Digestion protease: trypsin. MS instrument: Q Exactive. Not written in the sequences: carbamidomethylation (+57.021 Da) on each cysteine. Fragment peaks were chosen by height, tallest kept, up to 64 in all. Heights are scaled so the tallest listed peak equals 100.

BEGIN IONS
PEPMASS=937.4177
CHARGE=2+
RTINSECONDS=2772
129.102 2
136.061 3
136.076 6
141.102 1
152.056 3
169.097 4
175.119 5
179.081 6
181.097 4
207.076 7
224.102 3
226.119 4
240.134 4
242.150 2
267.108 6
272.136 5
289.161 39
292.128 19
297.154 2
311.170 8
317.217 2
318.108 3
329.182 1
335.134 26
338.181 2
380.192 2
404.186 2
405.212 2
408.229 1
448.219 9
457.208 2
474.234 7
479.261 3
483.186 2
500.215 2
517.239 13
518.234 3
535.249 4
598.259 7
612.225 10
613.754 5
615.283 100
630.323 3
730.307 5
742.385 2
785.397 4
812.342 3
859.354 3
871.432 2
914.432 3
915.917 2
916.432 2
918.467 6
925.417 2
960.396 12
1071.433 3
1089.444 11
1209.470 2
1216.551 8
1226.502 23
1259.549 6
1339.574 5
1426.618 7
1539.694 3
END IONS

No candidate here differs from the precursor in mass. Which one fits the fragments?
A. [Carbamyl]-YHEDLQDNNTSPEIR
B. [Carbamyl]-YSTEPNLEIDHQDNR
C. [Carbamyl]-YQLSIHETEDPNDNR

(C)
Per candidate, the matched b and y ions number 2 for A, 4 for B and 21 for C.

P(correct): 0.90
Peak identities: 136.08 -> immonium Y; 175.12 -> y1+; 179.08 -> a1+; 207.08 -> b1+; 242.15 -> QL internal; 267.11 -> HE internal; 272.14 -> y2-NH3+; 289.16 -> y2+; 311.17 -> QLS-H2O internal; 318.11 -> b2-NH3+; 329.18 -> QLS internal; 335.13 -> b2+; 338.18 -> SIH internal; 380.19 -> IHE internal; 404.19 -> y3+; 448.22 -> b3+; 500.22 -> y4-H2O+; 517.24 -> b4-H2O+; 518.23 -> y4+; 535.25 -> b4+; 598.26 -> y5-NH3+; 613.75 -> y10++; 615.28 -> y5+; 630.32 -> b5-H2O+; 730.31 -> y6+; 785.40 -> b6+; 859.35 -> y7+; 914.43 -> b7+; 960.40 -> y8+; 1071.43 -> y9-H2O+; 1089.44 -> y9+; 1209.47 -> y10-NH3+; 1226.50 -> y10+; 1259.55 -> b10+; 1339.57 -> y11+; 1426.62 -> y12+; 1539.69 -> y13+